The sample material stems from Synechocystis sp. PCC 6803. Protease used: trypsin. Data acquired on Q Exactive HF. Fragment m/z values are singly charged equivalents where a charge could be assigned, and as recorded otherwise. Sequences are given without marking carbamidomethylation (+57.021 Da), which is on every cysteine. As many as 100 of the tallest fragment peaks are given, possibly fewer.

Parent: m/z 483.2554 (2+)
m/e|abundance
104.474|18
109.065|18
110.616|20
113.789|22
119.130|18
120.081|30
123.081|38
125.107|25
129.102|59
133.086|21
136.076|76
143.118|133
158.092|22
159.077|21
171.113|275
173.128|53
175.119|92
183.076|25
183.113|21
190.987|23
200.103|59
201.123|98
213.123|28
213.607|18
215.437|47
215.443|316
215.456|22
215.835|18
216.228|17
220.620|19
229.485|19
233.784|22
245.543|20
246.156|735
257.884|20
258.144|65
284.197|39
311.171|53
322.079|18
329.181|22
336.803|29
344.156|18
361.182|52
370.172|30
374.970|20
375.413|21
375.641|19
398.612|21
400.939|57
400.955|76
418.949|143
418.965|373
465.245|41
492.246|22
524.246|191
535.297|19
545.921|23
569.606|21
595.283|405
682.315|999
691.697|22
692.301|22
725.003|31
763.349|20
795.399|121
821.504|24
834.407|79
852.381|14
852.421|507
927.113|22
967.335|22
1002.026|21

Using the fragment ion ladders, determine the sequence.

Precursor neutral mass is 964.496 Da (m/z 483.2554, charge state 2+).

The y series goes from the C-terminus, and its starting value is water plus a proton (19.018):
y1 175.119: +156.101 = R
y2 246.156: +71.037 = A
y3 361.182: +115.026 = D
y4 524.246: +163.064 = Y
y5 595.283: +71.037 = A
y6 682.315: +87.032 = S
y7 795.399: +113.084 = L/I
y8 852.421: +57.022 = G
MH+ - last y ion: 113.08 = L/I

From a start of one proton (1.007), the b ions read from the N-terminal end:
b2 171.113: +170.106 = a gap, perhaps A + V, or G + L/I
b3 284.197: +113.084 = L/I

With a calculated mass of 964.498 Da, LGLSAYDAR is the matched peptide. The ladders do not distinguish L from I.

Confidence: 0.99
Peak identities: {"y6": 682.315, "y2": 246.156, "y8": 852.421, "y5": 595.283, "b2": 171.113, "y4": 524.246, "a2": 143.118, "y7": 795.399, "LS internal": 201.123, "y1": 175.119, "y8-H2O": 834.407, "Imm-Y": 136.076, "GLS internal": 258.144, "LS-CO internal": 173.128, "y3": 361.182, "b3": 284.197, "y1-NH3": 158.092, "GLSA internal": 329.181, "LS-H2O internal": 183.113, "SA internal": 159.077, "y3-NH3": 344.156}